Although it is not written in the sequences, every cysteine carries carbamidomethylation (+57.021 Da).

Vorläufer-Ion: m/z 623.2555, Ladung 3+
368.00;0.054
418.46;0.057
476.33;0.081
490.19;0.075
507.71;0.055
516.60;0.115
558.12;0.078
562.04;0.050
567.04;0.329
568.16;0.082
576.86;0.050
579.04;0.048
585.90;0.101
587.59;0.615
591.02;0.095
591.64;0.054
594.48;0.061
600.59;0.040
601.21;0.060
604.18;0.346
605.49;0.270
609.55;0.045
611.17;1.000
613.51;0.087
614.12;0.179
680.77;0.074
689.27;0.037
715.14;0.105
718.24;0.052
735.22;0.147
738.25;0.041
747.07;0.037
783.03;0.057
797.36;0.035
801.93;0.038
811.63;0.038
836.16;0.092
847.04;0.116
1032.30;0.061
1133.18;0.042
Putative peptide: FHTEAESDDTMNDEAR 99%
Mass error: +6.4 ppm
Share of listed intensity explained: 35%
Backbone bonds with an ion: 8 of 15
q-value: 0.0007
Protein: Arginine--tRNA ligase (argS, A0A2T5IM40)
Residues: 197-212
Stretches of unproven order: F1-E6, S7-D8, D13-E14
Assigned peaks: y5+ = 604.18, b10++ = 567.04, y6+ = 735.22, b15++ = 847.04, b9++ = 516.60, b6+ = 715.14, y7+ = 836.16, y8++ = 476.33, y4+ = 490.19, b12-H2O++ = 680.77, b9+ = 1032.30, b9-H2O++ = 507.71, y6-NH3+ = 718.24, b13-H2O++ = 738.25, b14++ = 811.63

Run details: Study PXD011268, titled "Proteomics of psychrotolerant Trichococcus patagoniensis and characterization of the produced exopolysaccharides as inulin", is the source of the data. The sample analysed here came from Trichococcus patagoniensis. Conditions of this sample: strain: DSM 18806T; material: cells; treatment: growth at 0 °C; extract: French press lysate, in-gel tryptic digest; fraction: gel slice b. Digestion protease: trypsin. Mass spectrometer: LTQ Orbitrap. Fragmentation method: CID. Fragment m/z values are accurate only to about 0.5.